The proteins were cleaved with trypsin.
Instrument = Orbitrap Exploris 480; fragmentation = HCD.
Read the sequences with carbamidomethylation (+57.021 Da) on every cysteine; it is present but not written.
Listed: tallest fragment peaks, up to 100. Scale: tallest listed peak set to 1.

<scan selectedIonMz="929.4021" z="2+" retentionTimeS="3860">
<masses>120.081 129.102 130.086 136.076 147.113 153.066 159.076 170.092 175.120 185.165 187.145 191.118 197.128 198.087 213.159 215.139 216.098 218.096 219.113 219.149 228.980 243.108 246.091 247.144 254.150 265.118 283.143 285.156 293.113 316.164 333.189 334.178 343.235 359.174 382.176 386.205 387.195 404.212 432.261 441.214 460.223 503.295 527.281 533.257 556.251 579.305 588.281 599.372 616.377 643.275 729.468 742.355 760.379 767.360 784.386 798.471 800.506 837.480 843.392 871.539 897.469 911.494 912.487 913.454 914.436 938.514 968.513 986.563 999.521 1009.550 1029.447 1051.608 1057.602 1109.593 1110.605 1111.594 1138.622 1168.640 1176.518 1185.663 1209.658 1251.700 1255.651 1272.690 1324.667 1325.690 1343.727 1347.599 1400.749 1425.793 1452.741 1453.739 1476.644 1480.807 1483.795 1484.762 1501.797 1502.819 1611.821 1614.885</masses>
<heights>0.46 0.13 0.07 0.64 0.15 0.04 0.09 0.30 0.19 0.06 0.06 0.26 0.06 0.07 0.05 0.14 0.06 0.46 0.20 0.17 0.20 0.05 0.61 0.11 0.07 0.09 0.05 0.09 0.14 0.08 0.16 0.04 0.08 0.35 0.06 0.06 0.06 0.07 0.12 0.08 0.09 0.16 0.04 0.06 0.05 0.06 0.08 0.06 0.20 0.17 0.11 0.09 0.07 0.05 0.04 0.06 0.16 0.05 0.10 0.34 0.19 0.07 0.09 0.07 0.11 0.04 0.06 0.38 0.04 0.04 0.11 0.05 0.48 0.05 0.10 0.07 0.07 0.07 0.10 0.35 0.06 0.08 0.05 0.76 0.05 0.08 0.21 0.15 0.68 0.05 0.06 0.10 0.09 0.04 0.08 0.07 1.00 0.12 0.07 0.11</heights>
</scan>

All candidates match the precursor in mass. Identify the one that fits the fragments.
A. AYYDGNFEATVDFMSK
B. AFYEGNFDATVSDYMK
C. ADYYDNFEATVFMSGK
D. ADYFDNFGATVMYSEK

B
A count of matched b and y ions gives 1 for A, 13 for B, 1 for C and 1 for D.

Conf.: almost certain
Annotation: 147.113 is y1 | 441.214 is y3 | 556.251 is y4 | 643.275 is y5 | 742.355 is y6 | 843.392 is y7 | 914.436 is y8 | 1029.447 is y9 | 1176.518 is y10 | 1347.599 is y12 | 1476.644 is y13 | 219.113 is b2 | 382.176 is b3 | 129.102 is y1-H2O | 130.086 is y1-NH3 | 191.118 is a2 | 120.081 is imm. F | 136.076 is imm. Y